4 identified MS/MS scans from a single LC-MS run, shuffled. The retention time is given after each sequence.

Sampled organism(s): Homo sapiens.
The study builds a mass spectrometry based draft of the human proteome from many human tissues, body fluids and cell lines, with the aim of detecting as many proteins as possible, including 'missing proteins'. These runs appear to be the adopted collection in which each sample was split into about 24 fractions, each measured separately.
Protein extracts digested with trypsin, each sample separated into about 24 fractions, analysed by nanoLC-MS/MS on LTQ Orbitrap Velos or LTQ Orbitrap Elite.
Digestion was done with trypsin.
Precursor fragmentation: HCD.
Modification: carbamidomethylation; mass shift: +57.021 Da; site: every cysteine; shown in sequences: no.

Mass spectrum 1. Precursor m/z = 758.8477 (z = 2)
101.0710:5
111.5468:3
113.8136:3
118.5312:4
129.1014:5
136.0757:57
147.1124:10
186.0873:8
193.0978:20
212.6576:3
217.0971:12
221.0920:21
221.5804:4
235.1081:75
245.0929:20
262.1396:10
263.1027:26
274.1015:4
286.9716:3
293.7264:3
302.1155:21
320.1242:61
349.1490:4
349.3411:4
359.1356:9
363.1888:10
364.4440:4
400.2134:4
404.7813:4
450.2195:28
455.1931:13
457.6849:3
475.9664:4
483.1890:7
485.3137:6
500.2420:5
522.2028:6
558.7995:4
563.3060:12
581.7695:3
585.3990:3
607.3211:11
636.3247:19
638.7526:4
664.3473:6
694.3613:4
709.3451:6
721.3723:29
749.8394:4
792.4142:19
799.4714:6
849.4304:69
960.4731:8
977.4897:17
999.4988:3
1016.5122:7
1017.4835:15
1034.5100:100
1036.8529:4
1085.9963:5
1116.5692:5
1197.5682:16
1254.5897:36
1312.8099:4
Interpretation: [Acetyl]-GYGYGQGAGTLSTDK
Conf.: near certain, 99%
Close rivals: none
Fragment ions:
* 1034.5100 = y11
* 235.1081 = a2
* 849.4304 = y9
* 320.1242 = b3
* 136.0757 = Y immonium
* 1254.5897 = y13
* 721.3723 = y7
* 450.2195 = y4
* 263.1027 = b2
* 302.1155 = b3-18
* 221.0920 = int YG
* 245.0929 = b2-18
* 193.0978 = int YG-28
* 792.4142 = y8
* 977.4897 = y10
* 1197.5682 = y12
* 1017.4835 = y11-17
* 455.1931 = a4
* 563.3060 = y5
* 147.1124 = y1
* 262.1396 = y2
* 363.1888 = y3
* 186.0873 = int GQ
* 960.4731 = y10-17
* 1016.5122 = y11-18
* 483.1890 = b4
* 664.3473 = y6
* 709.3451 = y14(2+)
* 522.2028 = b5-18
* 129.1014 = y1-18
* 101.0710 = Q immonium
* 349.1490 = int YGQ
* 749.8394 = precursor-18(2+)
Retention time: 27.4 min

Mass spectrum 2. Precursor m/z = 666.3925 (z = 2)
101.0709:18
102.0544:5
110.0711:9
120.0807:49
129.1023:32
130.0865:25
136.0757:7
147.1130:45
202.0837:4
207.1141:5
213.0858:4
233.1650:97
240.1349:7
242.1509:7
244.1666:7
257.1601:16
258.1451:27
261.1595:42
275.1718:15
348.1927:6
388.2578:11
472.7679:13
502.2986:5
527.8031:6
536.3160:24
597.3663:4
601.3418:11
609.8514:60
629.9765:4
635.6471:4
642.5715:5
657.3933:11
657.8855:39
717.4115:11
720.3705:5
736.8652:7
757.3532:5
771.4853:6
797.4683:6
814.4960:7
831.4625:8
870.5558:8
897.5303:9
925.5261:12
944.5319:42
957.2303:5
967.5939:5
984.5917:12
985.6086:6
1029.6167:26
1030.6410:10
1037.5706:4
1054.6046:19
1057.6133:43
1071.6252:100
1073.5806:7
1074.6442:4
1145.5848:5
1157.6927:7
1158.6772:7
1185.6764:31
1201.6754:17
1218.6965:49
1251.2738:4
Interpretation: IFSNVRINLQK
Conf.: near certain, 99%
Close rivals: none
Fragment ions:
* 1071.6252 = y9
* 233.1650 = a2
* 609.8514 = y10(2+)
* 120.0807 = F immonium
* 1218.6965 = y10
* 147.1130 = y1
* 1057.6133 = b9
* 261.1595 = b2
* 944.5319 = b8
* 657.8855 = precursor-17(2+)
* 129.1023 = y1-18
* 1185.6764 = b10
* 258.1451 = y2-17
* 1029.6167 = a9
* 130.0865 = y1-17
* 536.3160 = y9(2+)
* 1054.6046 = y9-17
* 101.0709 = Q immonium
* 1201.6754 = y10-17
* 257.1601 = y2-18
* 275.1718 = y2
* 472.7679 = b8(2+)
* 984.5917 = y8
* 601.3418 = y10-17(2+)
* 657.3933 = precursor-18(2+)
* 388.2578 = y3
* 717.4115 = b6
* 870.5558 = y7
* 242.1509 = int LQ
* 771.4853 = y6
* 527.8031 = y9-17(2+)
* 348.1927 = b3
* 502.2986 = y4
* 202.0837 = int SN
Retention time: 36.0 min

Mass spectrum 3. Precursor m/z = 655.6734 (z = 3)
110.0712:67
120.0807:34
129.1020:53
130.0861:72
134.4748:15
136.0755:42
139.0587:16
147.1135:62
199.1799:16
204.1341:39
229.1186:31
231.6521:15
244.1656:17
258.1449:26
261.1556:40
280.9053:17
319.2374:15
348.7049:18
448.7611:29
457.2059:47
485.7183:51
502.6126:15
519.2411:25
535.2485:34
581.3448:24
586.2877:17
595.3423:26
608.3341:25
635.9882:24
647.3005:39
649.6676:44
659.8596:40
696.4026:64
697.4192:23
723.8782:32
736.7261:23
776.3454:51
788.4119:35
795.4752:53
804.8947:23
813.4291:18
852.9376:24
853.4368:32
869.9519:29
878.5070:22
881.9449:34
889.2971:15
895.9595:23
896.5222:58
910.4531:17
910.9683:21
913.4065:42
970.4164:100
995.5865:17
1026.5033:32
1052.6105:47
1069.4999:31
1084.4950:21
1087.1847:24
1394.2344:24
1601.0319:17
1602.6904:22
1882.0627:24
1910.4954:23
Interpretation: [Acetyl]-VLRGVEVTVGHEQEEGGK
Conf.: near certain, 99%
Close rivals: none
Fragment ions:
* 970.4164 = y9
* 130.0861 = y1-17
* 110.0712 = H immonium
* 696.4026 = b6
* 147.1135 = y1
* 896.5222 = b8
* 795.4752 = b7
* 129.1020 = y1-18
* 485.7183 = y9(2+)
* 776.3454 = y7
* 1052.6105 = b10
* 457.2059 = y8(2+)
* 649.6676 = precursor-18(3+)
* 913.4065 = y8
* 659.8596 = b12(2+)
* 261.1556 = y3
* 647.3005 = y6
* 204.1341 = y2
* 788.4119 = b14(2+)
* 535.2485 = y10(2+)
* 853.4368 = b15(2+) 13C
* 723.8782 = b13(2+)
* 1069.4999 = y10
* 229.1186 = int VE
* 448.7611 = b8(2+)
* 258.1449 = int TVG
* 595.3423 = b11(2+)
* 519.2411 = y5
* 852.9376 = b15(2+)
* 878.5070 = b8-18
* 348.7049 = b6(2+)
* 995.5865 = b9
Retention time: 39.5 min

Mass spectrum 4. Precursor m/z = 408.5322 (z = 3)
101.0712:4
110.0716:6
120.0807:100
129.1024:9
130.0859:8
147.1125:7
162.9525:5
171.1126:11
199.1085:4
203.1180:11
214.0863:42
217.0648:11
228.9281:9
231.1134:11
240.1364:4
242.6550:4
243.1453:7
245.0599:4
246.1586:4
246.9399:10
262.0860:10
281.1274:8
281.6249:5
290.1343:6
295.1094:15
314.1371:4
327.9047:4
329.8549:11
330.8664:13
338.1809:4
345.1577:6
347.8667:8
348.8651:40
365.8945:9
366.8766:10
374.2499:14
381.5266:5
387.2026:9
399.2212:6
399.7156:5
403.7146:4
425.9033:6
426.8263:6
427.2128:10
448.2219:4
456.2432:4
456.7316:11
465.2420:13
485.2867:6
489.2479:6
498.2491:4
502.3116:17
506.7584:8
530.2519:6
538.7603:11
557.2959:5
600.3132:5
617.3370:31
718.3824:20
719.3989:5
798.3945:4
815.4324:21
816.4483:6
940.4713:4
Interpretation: FM[Oxidation]NPTDQARK
Conf.: near certain, 99%
Close rivals: none
Fragment ions:
* 120.0807 = F immonium
* 617.3370 = y5
* 815.4324 = y7
* 718.3824 = y6
* 502.3116 = y4
* 295.1094 = b2
* 374.2499 = y3
* 465.2420 = y8(2+)
* 171.1126 = int PT-28
* 456.7316 = y8-17(2+)
* 231.1134 = b2-64
* 538.7603 = y9(2+)
* 262.0860 = int M[Oxidation]N
* 129.1024 = y1-18
* 130.0859 = y1-17
* 506.7584 = y9-64(2+)
* 147.1125 = y1
* 243.1453 = y4-17(2+)
* 485.2867 = y4-17
* 345.1577 = b3-64
* 530.2519 = y9-17(2+)
* 600.3132 = y5-17
* 101.0712 = Q immonium
* 199.1085 = int PT
Retention time: 16.8 min